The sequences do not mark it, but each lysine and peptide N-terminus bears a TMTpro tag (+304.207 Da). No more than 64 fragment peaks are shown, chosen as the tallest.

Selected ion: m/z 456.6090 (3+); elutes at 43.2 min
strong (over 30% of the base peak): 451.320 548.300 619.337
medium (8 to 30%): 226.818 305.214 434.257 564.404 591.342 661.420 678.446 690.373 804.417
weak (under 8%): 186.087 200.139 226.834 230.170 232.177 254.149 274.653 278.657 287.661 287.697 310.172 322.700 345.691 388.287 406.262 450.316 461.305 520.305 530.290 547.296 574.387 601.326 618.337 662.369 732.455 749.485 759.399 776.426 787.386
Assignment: ENAANIK, secure, 99%
Monoisotopic mass: 1366.8066 Da
Bond coverage: 6 of 6
Neutral mass: 1366.805 Da
Order not fixed by the main ion series: none
Peaks accounted for: 451.320 (y(1)); 548.300 (b(2)); 619.337 (b(3)); 690.373 (b(4)); 804.417 (b(5)); 434.257 (b(1)); 564.404 (y(2)); 678.446 (y(3)); 591.342 (a(3)); 661.420 (y(3)-NH3); 305.214 (cleaved tag); 520.305 (a(2)); 732.455 (y(4)-NH3); 186.087 (internal-NA); 776.426 (a(5)); 601.326 (b(3)-H2O); 530.290 (b(2)-H2O); 406.262 (a(1)); 787.386 (b(5)-NH3); 749.485 (y(4))

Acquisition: Digestion protease: trypsin. For these measurements the instrument was Orbitrap Fusion Lumos.